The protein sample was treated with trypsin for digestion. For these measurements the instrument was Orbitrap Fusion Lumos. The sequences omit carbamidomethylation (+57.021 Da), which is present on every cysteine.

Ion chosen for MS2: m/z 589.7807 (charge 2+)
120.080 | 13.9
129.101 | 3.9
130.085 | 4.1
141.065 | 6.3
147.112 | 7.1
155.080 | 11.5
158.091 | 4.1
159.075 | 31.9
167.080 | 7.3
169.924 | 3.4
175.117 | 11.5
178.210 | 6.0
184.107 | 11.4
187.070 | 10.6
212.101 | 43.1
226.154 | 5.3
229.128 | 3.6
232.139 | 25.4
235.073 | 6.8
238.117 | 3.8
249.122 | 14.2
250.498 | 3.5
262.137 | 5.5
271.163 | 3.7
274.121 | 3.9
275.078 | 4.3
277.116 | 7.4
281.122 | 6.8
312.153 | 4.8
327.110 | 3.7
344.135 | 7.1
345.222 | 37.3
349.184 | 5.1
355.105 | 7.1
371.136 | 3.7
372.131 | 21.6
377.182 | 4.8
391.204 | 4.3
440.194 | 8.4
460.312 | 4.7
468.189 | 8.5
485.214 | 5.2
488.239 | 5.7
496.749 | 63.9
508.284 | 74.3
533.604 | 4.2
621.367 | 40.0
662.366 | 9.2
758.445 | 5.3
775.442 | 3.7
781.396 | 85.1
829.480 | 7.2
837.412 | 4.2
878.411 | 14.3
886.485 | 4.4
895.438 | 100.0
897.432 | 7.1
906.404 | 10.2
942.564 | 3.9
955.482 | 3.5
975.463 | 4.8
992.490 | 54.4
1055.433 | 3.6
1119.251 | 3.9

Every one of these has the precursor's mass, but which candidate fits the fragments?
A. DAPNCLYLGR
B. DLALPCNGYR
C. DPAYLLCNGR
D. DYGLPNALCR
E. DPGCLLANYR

Choice A (DAPNCLYLGR).

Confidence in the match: 99%
Fragment ions: 175.117 y(1); 232.139 y(2); 345.222 y(3); 508.284 y(4); 621.367 y(5); 781.396 y(6); 391.204 y(6)^2; 895.438 y(7); 992.490 y(8); 496.749 y(8)^2; 187.070 b(2); 158.091 y(1)-17; 878.411 y(7)-17; 975.463 y(8)-17; 488.239 y(8)-17^2; 159.075 a(2); 184.107 int PN-28; 212.101 int PN; 274.121 int CL; 275.078 int NC; 372.131 int PNC; 485.214 int PNCL